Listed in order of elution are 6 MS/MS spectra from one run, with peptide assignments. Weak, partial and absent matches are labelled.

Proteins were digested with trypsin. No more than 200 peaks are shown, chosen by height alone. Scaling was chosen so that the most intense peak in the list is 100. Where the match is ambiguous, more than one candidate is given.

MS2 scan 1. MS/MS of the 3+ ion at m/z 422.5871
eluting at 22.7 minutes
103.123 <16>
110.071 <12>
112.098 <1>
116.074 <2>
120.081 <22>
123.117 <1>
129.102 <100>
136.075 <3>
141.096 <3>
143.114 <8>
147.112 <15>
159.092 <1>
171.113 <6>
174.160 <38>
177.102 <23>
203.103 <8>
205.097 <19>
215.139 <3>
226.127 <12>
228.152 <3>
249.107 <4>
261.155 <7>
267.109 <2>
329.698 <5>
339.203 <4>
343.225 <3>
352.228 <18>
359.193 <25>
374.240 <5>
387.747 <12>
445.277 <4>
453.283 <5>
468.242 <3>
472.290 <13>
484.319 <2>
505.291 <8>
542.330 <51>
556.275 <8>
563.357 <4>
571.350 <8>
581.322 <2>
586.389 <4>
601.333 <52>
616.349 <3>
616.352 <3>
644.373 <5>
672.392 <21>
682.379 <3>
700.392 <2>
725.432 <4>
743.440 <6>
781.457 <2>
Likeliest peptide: KLELHNRLNK picked at isotope +1
Posterior probability: 0.55
Other possibilities: none close
Peak assignments: y(1) at 147.112, y(2) at 261.155, y(3) at 374.240, y(5) at 644.373, y(6) at 781.457, b(4) at 484.319, y(1)-H2O at 129.102, imm H at 110.071

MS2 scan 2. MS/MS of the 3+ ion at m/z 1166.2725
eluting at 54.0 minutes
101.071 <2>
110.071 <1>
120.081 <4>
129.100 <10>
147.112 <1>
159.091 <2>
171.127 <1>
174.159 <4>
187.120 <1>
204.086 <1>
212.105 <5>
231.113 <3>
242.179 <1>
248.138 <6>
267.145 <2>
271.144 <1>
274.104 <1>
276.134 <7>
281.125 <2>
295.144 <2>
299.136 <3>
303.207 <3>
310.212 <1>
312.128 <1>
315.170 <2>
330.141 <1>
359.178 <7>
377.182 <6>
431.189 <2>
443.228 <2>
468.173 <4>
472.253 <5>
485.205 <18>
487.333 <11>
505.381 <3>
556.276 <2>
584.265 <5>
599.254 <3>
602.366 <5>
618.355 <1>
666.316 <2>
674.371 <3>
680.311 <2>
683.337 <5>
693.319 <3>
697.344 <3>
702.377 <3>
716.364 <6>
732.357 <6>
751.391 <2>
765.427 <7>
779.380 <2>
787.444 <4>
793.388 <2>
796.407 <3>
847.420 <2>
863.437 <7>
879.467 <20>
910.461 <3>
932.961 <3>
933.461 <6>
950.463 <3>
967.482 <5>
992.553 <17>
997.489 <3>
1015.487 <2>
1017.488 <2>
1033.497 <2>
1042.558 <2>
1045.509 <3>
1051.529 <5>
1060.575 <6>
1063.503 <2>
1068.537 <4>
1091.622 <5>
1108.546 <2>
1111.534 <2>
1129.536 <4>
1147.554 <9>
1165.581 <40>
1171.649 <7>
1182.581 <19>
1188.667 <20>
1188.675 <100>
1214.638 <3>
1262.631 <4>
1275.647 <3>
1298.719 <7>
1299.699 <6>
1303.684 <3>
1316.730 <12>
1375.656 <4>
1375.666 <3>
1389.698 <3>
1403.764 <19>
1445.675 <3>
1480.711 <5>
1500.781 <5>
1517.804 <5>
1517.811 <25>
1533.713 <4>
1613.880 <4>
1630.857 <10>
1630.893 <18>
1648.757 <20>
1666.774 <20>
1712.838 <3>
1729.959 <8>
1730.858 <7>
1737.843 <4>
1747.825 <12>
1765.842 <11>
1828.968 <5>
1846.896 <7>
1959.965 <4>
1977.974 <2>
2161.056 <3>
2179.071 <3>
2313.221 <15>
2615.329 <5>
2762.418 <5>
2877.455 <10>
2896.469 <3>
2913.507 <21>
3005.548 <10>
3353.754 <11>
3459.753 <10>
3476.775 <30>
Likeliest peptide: QFTLKDFSTNPNSADVVLNSQPVLNYDALRK picked at isotope +2
Posterior probability: 0.99
Other possibilities: none close
Monoisotopic mass: 3493.7841 Da; Intensity explained: 58%; Order taken from the database: Q1-F2, P11-N12, A14-D15, A28-R30
Peak assignments: y(1) at 147.112, y(4) at 487.333, y(5) at 602.366, y(6) at 765.427, y(7) at 879.467, y(8) at 992.553, y(9) at 1091.622, y(10) at 1188.675, y(11) at 1316.730, y(12) at 1403.764, y(13) at 1517.804, y(14) at 1630.893, y(15) at 1729.959, y(21) at 2313.221, y(24) at 2615.329, y(25) at 2762.418, y(26) at 2877.455, y(27) at 3005.548, b(2) at 276.134, b(3) at 377.182, b(5) at 618.355, b(8) at 967.482, b(9) at 1068.537, b(10) at 1182.581, b(12)++ at 697.344, b(13) at 1480.711, b(15) at 1666.774, b(16) at 1765.842, b(17)++ at 932.961, b(18) at 1977.974, b(20) at 2179.071, y(10)-NH3 at 1171.649, y(11)-H2O at 1298.719, y(11)-NH3 at 1299.699, y(13)-NH3 at 1500.781, y(14)-NH3 at 1613.880, y(19)-H2O++ at 1042.558, b(4)-H2O at 472.253, b(6)-NH3 at 716.364, b(7)-NH3 at 863.437, b(8)-NH3 at 950.463, b(12)-H2O at 1375.666, b(15)-H2O at 1648.757, b(16)-H2O at 1747.825, b(17)-H2O at 1846.896, b(18)-H2O at 1959.965, b(20)-H2O at 2161.056, a(1) at 101.071, a(2) at 248.138, a(16) at 1737.843, int NP at 212.105, int SAD at 274.104, int PNS-H2O at 281.125, int PNS at 299.136, int PVL at 310.212, int NSQ-H2O at 312.128, int NSQ at 330.141, int LNSQ at 443.228, int PNSADV at 584.265, imm F at 120.081, b(17)++ isotope at 933.461

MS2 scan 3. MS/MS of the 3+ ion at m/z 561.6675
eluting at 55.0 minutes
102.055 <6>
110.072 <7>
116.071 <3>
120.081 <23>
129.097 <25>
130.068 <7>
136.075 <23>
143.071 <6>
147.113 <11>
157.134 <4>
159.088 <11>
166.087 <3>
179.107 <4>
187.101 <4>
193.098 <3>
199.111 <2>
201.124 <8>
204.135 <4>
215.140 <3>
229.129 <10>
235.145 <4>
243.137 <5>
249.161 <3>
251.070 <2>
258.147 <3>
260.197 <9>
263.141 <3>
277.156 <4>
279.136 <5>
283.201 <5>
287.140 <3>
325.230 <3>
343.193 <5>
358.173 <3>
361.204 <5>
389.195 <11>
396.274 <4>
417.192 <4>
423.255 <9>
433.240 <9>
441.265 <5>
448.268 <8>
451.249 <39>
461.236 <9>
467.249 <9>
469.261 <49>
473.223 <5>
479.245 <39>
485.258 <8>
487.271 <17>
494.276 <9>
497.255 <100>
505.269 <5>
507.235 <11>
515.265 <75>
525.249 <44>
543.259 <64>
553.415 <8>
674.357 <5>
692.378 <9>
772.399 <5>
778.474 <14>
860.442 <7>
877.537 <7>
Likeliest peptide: ALAHTPTLVELYILK picked at isotope +1
Posterior probability: 0.45
Other possibilities: none close
Peak assignments: y(1) at 147.113, y(2) at 260.197, y(6) at 778.474, y(7) at 877.537, b(5) at 494.276, b(7) at 692.378, b(7)-H2O at 674.357, a(2) at 157.134, imm E at 102.055, imm H at 110.072, imm Y at 136.075

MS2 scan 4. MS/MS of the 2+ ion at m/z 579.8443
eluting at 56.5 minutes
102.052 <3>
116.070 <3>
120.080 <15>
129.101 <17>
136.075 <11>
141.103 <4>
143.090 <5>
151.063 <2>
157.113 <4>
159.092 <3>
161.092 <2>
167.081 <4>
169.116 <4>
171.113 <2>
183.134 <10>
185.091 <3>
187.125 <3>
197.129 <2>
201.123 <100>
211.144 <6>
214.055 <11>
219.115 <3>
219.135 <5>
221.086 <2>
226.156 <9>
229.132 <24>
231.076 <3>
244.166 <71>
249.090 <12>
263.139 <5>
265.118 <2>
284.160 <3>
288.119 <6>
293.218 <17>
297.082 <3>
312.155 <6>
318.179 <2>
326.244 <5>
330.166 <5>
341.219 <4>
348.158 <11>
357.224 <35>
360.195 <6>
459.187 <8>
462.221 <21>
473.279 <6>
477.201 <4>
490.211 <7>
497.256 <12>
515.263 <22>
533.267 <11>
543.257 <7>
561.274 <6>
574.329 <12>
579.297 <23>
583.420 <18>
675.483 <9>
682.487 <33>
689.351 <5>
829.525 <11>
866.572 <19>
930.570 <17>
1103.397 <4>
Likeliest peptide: DITM[Oxidation]VLILPK
Posterior probability: 0.99
Other possibilities: none close
Monoisotopic mass: 1157.6730 Da; Precursor error: +0.9 ppm; Intensity explained: 52%; Order taken from the database: D1-I2, P9-K10
Peak assignments: y(2) at 244.166, y(5) at 583.420, y(6) at 682.487, y(7) at 829.525, y(8) at 930.570, b(3) at 330.166, b(4) at 477.201, b(6) at 689.351, y(1)-H2O at 129.101, y(2)-H2O at 226.156, y(8)-CH4SO at 866.572, b(3)-H2O at 312.155, b(4)-H2O at 459.187, a(2) at 201.123, int LP at 211.144, int TM[Oxidation] at 249.090, int VLI at 326.244, int TM[Oxidation]V at 348.158, int M[Oxidation]VL at 360.195, int M[Oxidation]VLI at 473.279

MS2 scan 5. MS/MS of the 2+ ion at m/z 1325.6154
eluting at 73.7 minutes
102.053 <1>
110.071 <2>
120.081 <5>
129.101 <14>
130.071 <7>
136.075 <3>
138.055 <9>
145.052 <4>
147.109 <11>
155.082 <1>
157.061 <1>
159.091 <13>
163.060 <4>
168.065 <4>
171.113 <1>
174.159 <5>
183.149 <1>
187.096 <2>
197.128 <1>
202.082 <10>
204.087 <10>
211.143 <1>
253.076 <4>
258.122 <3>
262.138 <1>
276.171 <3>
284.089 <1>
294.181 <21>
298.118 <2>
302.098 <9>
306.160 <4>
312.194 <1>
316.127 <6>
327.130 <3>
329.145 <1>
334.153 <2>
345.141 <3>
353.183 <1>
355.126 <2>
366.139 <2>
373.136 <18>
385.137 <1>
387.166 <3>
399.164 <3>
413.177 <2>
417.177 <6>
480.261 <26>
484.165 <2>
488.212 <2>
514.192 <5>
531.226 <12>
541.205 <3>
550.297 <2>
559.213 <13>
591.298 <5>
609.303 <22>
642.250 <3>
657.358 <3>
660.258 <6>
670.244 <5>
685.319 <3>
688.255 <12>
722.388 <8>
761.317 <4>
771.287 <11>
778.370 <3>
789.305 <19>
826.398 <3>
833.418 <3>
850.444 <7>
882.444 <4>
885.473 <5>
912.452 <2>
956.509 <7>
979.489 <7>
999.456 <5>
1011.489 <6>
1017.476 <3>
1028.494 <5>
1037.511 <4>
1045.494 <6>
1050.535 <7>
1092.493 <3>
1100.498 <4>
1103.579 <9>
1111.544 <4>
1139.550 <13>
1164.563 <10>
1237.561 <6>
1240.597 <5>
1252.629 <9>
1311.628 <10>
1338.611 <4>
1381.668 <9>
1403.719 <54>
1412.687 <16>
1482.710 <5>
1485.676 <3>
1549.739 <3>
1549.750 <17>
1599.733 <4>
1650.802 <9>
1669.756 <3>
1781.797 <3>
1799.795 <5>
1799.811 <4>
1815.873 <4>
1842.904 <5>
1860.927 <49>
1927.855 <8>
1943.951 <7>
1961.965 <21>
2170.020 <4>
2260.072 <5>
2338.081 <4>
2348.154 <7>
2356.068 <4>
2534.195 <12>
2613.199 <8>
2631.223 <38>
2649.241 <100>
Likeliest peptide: EGEAWETPLSHTFNAEQIEWFK picked at isotope +1
Posterior probability: 0.99
Other possibilities: none close
Monoisotopic mass: 2648.2183 Da; Intensity explained: 36%; Order taken from the database: E1-S10, F21-K22
Peak assignments: y(2) at 294.181, y(3) at 480.261, y(4) at 609.303, y(5) at 722.388, y(6) at 850.444, y(7) at 979.489, y(8) at 1050.535, y(9) at 1164.563, y(10) at 1311.628, y(11) at 1412.687, y(12) at 1549.739, b(10) at 1100.498, b(11) at 1237.561, b(12) at 1338.611, b(13) at 1485.676, b(14) at 1599.733, b(16) at 1799.795, b(17) at 1927.855, b(19) at 2170.020, b(20) at 2356.068, y(2)-H2O at 276.171, y(4)-H2O at 591.298, y(6)-NH3 at 833.418, b(16)-H2O at 1781.797, b(20)-H2O at 2338.081, a(1) at 102.053, p at 2649.241, int TPL at 312.194, int AEQ at 329.145, int EAW at 387.166, int WET-H2O at 399.164, int WET at 417.177, int AWET at 488.212, imm H at 110.071, imm F at 120.081, imm W at 159.091

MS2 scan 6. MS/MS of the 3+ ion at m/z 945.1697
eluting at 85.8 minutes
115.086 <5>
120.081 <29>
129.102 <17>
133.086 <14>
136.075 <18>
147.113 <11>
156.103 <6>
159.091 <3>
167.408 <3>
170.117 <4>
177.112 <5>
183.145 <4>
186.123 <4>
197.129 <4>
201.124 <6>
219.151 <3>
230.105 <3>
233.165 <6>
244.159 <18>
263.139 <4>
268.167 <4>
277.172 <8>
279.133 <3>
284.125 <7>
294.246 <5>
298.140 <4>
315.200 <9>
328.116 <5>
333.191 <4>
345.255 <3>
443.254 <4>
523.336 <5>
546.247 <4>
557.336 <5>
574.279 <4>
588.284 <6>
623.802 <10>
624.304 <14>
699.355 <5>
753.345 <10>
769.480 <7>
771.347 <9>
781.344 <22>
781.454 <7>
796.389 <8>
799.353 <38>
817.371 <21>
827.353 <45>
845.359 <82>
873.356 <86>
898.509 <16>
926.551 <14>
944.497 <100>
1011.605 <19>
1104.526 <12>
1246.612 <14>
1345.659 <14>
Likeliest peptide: FLDDGKDEALAAVFESLIELVELAPK picked at isotope +1
Posterior probability: 0.90
Other possibilities: none close
Monoisotopic mass: 2831.4844 Da; Intensity explained: 24%; Order taken from the database: F1-L10, F14-L17, L20-V21, E22-L23, A24-P25
Peak assignments: y(1) at 147.113, y(3) at 315.200, y(5) at 557.336, y(7) at 769.480, y(8) at 898.509, y(9) at 1011.605, b(10) at 1104.526, b(11)++ at 588.284, b(12) at 1246.612, b(12)++ at 623.802, b(13) at 1345.659, y(1)-H2O at 129.102, a(2) at 233.165, imm F at 120.081, b(12)++ isotope at 624.304